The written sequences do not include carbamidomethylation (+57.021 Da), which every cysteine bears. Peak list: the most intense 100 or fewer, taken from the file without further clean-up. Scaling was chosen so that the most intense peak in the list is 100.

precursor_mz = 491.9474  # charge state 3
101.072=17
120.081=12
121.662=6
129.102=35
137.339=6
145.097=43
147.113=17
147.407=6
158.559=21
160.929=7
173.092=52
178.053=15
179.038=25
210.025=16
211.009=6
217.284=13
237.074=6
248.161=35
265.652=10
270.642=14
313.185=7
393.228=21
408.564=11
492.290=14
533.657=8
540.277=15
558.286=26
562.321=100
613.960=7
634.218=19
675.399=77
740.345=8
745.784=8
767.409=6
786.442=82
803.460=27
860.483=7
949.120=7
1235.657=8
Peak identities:
- 147.113: y1 +K
- 248.161: y2 +T
- 562.321: y6
- 675.399: y7 +I
- 803.460: y8 +Q
- 173.092: b2 +TA
- 558.286: b6
- 129.102: y1-H2O
- 786.442: y8-NH3
- 393.228: y8-H2O²⁺
- 540.277: b6-H2O
- 145.097: a2
- 101.072: immonium Q
Call: TAVGQTIQIGSGITK
Estimated probability: 99%
Mods: none; Chemical formula: C63H112N18O22; Monoisotopic mass: 1472.8199 Da; Precursor error: +0.3 ppm; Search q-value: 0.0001; Taxon: Escherichia coli; Residues the ladder does not order: T1-A2, V3-T6, G10-I13

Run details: Organism: Escherichia coli. The sample: strain: chi1488 (minicell-producing); material: minicells (cell poles); extract: anti-GFP pull-down of MS2-GFP-bound RNA, on-bead tryptic digest. The digest was prepared with trypsin. The instrument was Q Exactive Plus. Processing: isotope clusters collapsed and converted to charge 1; other peaks left as measured.